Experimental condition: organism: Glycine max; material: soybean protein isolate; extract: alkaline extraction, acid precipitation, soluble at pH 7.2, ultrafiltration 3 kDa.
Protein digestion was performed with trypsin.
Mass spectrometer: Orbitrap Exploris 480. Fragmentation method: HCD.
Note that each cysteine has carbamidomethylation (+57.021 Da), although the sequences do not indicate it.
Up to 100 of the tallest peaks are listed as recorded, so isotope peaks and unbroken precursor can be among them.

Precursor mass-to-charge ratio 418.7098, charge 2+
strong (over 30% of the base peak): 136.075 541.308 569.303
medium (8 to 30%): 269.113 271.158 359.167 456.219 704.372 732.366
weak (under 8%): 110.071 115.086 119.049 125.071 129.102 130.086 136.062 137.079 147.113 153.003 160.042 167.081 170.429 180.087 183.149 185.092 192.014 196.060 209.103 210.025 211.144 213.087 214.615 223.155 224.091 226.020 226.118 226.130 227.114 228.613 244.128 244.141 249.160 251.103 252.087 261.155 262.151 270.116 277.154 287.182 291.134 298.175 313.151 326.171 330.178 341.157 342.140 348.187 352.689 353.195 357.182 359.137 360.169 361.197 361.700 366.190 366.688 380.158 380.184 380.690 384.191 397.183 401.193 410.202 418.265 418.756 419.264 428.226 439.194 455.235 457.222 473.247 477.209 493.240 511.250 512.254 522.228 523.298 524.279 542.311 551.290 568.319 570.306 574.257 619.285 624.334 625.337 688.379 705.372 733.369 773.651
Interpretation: DPIYSNK - 0.99
Elemental formula: C37H57N9O13
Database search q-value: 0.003
Observed mass: 835.405 Da
Residues whose order the peaks leave open: none
Peaks accounted for:
129.10  y1-H2O
130.09  y1-NH3
136.08  immonium Y
137.08  immonium Y iso1
147.11  y1
185.09  a2
213.09  b2
244.13  y2-NH3
261.16  y2
298.18  a3
326.17  b3
330.18  y3-H2O
348.19  y3
361.20  y6²⁺
361.70  y6²⁺ iso1
493.24  y4-H2O
511.25  y4
512.25  y4 iso1
624.33  y5
625.34  y5 iso1